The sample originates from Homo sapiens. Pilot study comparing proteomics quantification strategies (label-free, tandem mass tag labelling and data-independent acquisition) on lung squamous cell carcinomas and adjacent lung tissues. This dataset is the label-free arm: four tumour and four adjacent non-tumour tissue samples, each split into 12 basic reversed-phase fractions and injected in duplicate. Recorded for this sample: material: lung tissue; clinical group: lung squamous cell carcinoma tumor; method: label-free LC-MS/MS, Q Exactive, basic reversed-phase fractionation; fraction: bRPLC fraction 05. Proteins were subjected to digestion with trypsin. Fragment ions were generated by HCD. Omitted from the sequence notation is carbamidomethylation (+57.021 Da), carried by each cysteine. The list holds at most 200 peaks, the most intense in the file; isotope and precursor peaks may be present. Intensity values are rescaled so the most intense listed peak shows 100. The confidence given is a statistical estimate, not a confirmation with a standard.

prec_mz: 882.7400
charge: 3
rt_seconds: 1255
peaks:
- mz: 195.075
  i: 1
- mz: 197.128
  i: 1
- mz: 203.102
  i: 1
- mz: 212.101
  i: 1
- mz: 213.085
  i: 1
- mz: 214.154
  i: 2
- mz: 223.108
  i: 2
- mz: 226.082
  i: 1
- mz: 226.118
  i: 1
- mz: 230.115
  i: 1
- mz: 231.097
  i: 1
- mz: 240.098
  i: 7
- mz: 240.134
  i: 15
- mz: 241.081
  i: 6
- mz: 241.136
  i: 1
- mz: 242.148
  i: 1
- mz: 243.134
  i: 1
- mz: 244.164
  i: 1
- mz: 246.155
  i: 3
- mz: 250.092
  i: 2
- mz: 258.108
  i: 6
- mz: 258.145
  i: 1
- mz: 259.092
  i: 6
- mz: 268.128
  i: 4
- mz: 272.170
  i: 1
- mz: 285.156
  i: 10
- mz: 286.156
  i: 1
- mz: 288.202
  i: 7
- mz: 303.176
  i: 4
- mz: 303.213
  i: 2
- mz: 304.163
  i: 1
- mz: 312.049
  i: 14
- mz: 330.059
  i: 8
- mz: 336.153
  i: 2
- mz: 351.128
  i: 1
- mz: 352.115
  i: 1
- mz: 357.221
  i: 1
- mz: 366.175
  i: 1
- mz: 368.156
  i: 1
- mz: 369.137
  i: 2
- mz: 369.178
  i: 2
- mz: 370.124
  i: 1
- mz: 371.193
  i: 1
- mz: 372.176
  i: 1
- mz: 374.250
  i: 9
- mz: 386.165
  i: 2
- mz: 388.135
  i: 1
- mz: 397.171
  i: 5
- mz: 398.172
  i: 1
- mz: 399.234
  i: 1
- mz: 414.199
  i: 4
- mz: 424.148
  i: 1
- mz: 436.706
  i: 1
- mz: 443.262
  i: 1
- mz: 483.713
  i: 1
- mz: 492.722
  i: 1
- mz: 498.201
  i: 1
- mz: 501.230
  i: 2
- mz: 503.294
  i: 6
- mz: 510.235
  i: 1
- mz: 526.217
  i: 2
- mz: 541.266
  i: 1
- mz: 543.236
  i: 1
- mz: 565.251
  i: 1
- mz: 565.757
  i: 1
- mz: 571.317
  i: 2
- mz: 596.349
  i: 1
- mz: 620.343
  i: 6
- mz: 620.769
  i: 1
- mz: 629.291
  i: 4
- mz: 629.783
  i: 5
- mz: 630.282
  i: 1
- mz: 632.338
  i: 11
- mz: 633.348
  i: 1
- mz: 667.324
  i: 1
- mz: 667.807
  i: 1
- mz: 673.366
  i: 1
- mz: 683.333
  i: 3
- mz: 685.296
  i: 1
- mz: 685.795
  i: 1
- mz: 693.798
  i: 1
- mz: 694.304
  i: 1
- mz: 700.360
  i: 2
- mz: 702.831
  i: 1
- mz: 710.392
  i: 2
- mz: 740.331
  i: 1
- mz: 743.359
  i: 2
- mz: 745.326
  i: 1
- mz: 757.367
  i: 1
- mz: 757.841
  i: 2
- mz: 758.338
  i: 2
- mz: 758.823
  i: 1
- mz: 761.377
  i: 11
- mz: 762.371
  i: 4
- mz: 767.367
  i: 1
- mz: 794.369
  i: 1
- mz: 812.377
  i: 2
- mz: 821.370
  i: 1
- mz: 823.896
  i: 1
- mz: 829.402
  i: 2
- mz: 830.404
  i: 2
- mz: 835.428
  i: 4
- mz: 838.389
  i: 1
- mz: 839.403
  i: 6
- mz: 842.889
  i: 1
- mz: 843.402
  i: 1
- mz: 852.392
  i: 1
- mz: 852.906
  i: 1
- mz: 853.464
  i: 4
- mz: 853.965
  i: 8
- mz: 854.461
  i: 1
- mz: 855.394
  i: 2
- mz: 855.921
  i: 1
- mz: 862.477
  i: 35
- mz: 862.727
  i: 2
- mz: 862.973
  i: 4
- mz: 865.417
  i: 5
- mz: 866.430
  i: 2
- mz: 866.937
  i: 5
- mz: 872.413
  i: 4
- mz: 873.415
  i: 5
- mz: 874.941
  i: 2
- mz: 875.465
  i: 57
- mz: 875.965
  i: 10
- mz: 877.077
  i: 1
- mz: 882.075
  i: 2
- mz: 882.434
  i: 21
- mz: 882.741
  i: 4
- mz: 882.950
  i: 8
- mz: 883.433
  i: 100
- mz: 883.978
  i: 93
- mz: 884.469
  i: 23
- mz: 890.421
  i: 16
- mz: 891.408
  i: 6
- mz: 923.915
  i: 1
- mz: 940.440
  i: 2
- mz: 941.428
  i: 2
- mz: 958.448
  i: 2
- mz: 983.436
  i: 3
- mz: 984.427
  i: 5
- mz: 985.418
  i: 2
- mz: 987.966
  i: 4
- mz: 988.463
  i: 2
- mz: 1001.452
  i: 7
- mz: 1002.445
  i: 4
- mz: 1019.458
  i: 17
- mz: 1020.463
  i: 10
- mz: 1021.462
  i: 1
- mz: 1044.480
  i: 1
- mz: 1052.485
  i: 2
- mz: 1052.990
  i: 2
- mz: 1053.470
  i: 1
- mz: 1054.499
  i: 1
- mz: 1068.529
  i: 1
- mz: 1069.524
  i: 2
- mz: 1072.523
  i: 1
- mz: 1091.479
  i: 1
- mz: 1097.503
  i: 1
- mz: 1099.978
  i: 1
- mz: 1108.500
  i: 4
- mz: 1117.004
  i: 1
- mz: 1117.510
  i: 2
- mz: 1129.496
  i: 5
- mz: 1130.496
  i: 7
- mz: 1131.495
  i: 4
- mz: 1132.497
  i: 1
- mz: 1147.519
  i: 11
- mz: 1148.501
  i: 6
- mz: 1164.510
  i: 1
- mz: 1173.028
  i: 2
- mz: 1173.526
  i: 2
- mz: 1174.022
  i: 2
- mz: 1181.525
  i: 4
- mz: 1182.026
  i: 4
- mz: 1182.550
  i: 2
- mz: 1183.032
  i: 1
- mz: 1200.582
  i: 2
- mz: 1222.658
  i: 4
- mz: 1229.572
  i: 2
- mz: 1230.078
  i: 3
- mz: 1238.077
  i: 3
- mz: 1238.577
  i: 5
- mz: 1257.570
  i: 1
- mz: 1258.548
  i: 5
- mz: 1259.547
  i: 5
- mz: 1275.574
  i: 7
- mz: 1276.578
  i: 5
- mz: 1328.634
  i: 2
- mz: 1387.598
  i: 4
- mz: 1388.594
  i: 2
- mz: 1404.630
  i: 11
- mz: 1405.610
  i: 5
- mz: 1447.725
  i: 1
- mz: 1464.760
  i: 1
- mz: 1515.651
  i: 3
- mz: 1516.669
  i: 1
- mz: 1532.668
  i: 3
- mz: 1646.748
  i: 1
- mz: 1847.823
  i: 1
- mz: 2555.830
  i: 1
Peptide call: [Carbamyl]-QLEEEKNSLQEQQEEEEEARK
Probability correct: 0.99
Modified residues: carbamylation on the N-terminus; Monoisotopic mass: 2645.2053 Da; Matched intensity: 32%; Cleavages seen: 18 of 20; Neutral mass: 2645.198 Da; Order taken from the database: N7-S8, R20-K21
Annotated peaks: 1019.46 y8, 890.42 y7, 1147.52 y9, 632.34 y5, 1404.63 y11, 761.38 y6, 1020.46 y8+i, 285.16 b2, 374.25 y3, 1275.57 y10, 1130.50 y9-NH3, 1001.45 b8, 503.29 y4, 1238.58 y20(2+)+i, 1258.55 y10-NH3, 397.17 b3-NH3, 1276.58 y10+i, 984.43 b8-NH3, 629.78 y10-NH3(2+), 1129.50 y9-H2O, 1259.55 y10-NH3+i, 882.74 p(3+), 1131.50 y9-NH3+i, 414.20 b3, 1387.60 y11-NH3, 987.97 y16(2+), 629.29 y10-H2O(2+), 872.41 y7-H2O, 1182.03 y19(2+)+i, 268.13 b2-NH3, 1108.50 y18-NH3(2+), 1181.53 y19(2+), 1532.67 y12, 1515.65 y12-NH3, 983.44 b8-H2O, 1238.08 y20(2+), 1230.08 y20-NH3(2+)+i, 501.23 b8(2+), 386.17 internal QEQ, 758.34 y12-NH3(2+), 1388.59 y11-NH3+i, 1052.99 y17(2+)+i, 1173.53 y19-NH3(2+)+i, 988.46 y16(2+)+i, 1174.02 y19-NH3(2+)+2i, 526.22 b4-NH3, 1052.49 y17(2+), 303.21 y2, 757.84 y12-H2O(2+), 743.36 y6-H2O, 1173.03 y19-NH3(2+), 1117.51 y18(2+)+i, 1229.57 y20-NH3(2+), 1257.57 y10-H2O, 877.08 p-NH3(3+), 370.12 internal EEE-H2O, 1021.46 y8+2i, 923.92 y15(2+), 694.30 y11-NH3(2+), 1097.50 b9-NH3, 630.28 y10-NH3(2+)+i, 388.14 internal EEE, 1132.50 y9-NH3+2i, 543.24 b4, 565.76 y9-NH3(2+), 492.72 b8-NH3(2+), 693.80 y11-H2O(2+), 1117.00 y18(2+), 398.17 b3-NH3+i, 443.26 internal KNSL, 372.18 internal LEE, 286.16 b2+i, 565.25 y9-H2O(2+), 368.16 internal QEQ-H2O, 436.71 y7-H2O(2+), 371.19 internal LQE, 357.22 y3-NH3, 510.24 y8(2+)